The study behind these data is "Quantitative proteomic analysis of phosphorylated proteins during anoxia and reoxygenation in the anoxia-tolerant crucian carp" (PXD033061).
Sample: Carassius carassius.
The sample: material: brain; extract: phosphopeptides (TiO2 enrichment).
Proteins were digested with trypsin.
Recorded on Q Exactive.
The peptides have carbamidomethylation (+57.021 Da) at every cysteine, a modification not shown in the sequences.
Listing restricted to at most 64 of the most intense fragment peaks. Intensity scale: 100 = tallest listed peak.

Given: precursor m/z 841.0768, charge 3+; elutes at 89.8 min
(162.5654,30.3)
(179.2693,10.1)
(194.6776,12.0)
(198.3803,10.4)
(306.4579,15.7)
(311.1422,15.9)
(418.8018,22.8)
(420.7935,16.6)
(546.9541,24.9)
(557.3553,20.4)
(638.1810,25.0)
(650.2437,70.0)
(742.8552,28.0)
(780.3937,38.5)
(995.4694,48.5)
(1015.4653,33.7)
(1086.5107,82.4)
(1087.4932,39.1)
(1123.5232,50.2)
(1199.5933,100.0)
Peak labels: y7 780.3937, y9 +SQ 995.4694, y11 +GA 1123.5232, b9 1015.4653, b10 +A 1086.5107, b11 +L 1199.5933
Peptide call: LSELDDRADALQAGASQFETNAAK - 90%
Modified residues: none
Molecular formula: C105H169N31O41
Bond coverage: 6 of 23
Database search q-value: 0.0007
From protein: Vesicle-associated membrane protein 3 (vamp3, A0A6P6KZJ5)
Position in protein: 49-72
Precursor neutral mass: 2520.209 Da
Order taken from the database: L1-D9, Q12-A13, G14-A15, S16-Q17, F18-K24